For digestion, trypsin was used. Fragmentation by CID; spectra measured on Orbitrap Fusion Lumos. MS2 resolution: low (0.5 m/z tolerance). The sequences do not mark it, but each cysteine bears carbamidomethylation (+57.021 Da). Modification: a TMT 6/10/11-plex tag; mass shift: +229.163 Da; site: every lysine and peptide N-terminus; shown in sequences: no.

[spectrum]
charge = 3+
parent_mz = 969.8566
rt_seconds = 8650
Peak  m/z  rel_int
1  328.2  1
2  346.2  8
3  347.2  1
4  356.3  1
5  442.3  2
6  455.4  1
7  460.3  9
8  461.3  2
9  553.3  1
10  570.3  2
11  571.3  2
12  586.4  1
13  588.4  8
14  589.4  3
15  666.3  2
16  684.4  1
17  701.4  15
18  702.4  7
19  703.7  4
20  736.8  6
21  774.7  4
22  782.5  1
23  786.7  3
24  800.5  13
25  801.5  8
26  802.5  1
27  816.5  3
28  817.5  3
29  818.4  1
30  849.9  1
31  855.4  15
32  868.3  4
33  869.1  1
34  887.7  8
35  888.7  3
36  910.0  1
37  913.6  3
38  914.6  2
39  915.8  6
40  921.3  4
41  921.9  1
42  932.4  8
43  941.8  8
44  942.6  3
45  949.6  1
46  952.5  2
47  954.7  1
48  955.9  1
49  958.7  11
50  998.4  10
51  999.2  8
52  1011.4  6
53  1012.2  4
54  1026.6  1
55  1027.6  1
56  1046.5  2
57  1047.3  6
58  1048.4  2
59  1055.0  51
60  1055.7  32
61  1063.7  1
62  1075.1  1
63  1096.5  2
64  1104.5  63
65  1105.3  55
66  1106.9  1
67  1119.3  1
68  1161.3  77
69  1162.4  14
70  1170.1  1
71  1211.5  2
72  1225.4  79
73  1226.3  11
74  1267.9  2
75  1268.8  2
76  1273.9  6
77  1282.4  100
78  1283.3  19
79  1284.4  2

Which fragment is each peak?
346.2 y3+, 460.3 y4+, 461.3 y4+ 13C, 588.4 y5+, 589.4 y5+ 13C, 701.4 y6+, 702.4 y6+ 13C, 786.7 b10++, 800.5 y7+, 801.5 y7+ 13C, 816.5 b5+, 868.3 b11++, 887.7 b6+, 888.7 b6+ 13C, 913.6 y8+, 914.6 y8+ 13C, 941.8 b12++, 998.4 b13++, 1011.4 y15++, 1055.0 b14++, 1104.5 b15++

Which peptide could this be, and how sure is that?
NEIMVAPDKDYFLIVIQNPTE (prob. 99%)

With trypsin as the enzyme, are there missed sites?
1 (after K9).

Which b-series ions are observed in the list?
b5, b6, b10, b11, b12, b13, b14 and b15.